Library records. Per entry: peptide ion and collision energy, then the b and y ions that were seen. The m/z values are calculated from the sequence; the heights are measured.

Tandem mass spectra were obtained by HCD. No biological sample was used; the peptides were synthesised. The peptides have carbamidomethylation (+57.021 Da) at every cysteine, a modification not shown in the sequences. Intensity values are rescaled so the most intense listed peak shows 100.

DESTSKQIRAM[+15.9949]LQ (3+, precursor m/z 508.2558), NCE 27
147.076 47 y1
245.077 100 b2
260.160 11 y2
332.109 4 b3
523.267 5 b9(2+)
545.805 4 y9(2+)
558.786 3 b10(2+)
596.329 9 y10(2+)
632.304 82 b11(2+)
634.334 3 y5
639.845 69 y11(2+)
648.284 3 b6
688.846 88 b12(2+)
704.367 2 y12(2+)
747.418 2 y6
875.477 2 y7

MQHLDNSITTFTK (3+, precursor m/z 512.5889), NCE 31
147.113 18 y1
248.160 16 y2
260.106 2 b2
299.166 2 y5(2+)
313.142 2 b5(2+)
370.163 5 b6(2+)
395.229 16 y3
397.165 9 b3
413.679 9 b7(2+)
496.277 20 y4
510.249 6 b4
520.745 2 b9(2+)
597.324 100 y5
625.276 7 b5
638.830 1 y11(2+)
710.408 13 y6
739.319 7 b6
797.440 4 y7
826.351 26 b7
911.483 2 y8

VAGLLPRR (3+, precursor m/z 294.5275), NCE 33
171.113 19 b2
175.119 100 y1
214.640 18 y3(2+)
271.182 19 y4(2+)
327.724 7 y5(2+)
331.220 3 y2
356.235 38 y6(2+)
391.753 56 y7(2+)
428.273 45 y3
541.357 10 y4
654.441 1 y5
711.462 3 y6

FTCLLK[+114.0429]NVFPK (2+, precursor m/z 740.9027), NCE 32
147.113 14 y1
244.166 100 y2
249.123 15 b2
391.234 40 y3
409.154 27 b3
480.287 2 y7(2+)
490.302 7 y4
522.238 13 b4
536.829 3 y8(2+)
604.345 36 y5
616.845 19 y9(2+)
635.322 6 b5
667.368 5 y10(2+)
846.483 64 y6
877.460 5 b6
959.567 60 y7
1072.651 39 y8
1090.571 9 b8
1232.682 29 y9
1237.640 6 b9

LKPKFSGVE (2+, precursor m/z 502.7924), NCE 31
148.060 16 y1
242.186 22 b2
247.129 2 y2
382.203 5 y7(2+)
446.250 6 y8(2+)
538.251 5 y5
666.346 2 y6
758.456 2 b7
763.398 100 y7
857.524 6 b8
891.493 1 y8

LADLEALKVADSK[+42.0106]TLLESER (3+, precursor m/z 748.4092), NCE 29
175.119 14 y1
185.128 40 b2
300.155 80 b3
304.162 4 y2
373.706 3 y6(2+)
391.194 31 y3
413.239 11 b4
424.230 1 y7(2+)
509.282 4 y8(2+)
520.236 63 y4
542.282 18 b5
552.798 2 y9(2+)
613.319 18 b6
633.320 88 y5
695.365 1 y12(2+)
698.888 1 b13(2+)
726.403 16 b7
746.404 64 y6
749.412 9 b14(2+)
759.412 36 y13(2+)
815.954 26 y14(2+)
847.452 100 y7
851.473 48 y15(2+)
854.498 5 b8
915.994 53 y16(2+)
953.567 14 b9
972.536 30 y17(2+)
1017.557 14 y8
1024.604 10 b10
1030.050 85 y18(2+)
1065.568 29 y19(2+)
1104.589 25 y9
1139.631 15 b11
1219.616 22 y10
1226.663 7 b12
1290.654 37 y11
1389.722 24 y12
1396.768 2 b13
1497.816 1 b14
1517.817 5 y13

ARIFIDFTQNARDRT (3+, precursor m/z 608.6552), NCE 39
120.066 3 y1
228.146 21 b2
276.167 30 y2
309.670 3 y5(2+)
341.230 6 b3
358.708 3 b6(2+)
366.691 2 y6(2+)
391.194 7 y3
430.720 5 y7(2+)
481.244 3 y8(2+)
482.766 4 b8(2+)
488.298 25 b4
554.778 36 y9(2+)
601.382 11 b5
612.292 10 y10(2+)
668.834 10 y11(2+)
716.409 100 b6
742.368 20 y12(2+)
774.900 9 b13(2+)
798.910 10 y13(2+)
860.433 1 y7
863.477 14 b7
964.525 5 b8
1092.584 2 b9

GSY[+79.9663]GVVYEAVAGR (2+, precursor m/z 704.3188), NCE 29
145.061 2 b2
175.119 3 y1
232.140 8 y2
303.178 19 y3
388.090 10 b3
402.246 11 y4
445.112 23 b4
473.283 17 y5
544.180 10 b5
602.326 29 y6
643.249 7 b6
675.808 3 y12(2+)
765.389 90 y7
806.312 2 b7
864.457 100 y8
963.526 11 y9
1006.392 3 b9
1020.547 29 y10
1105.460 2 b10
1263.577 4 y11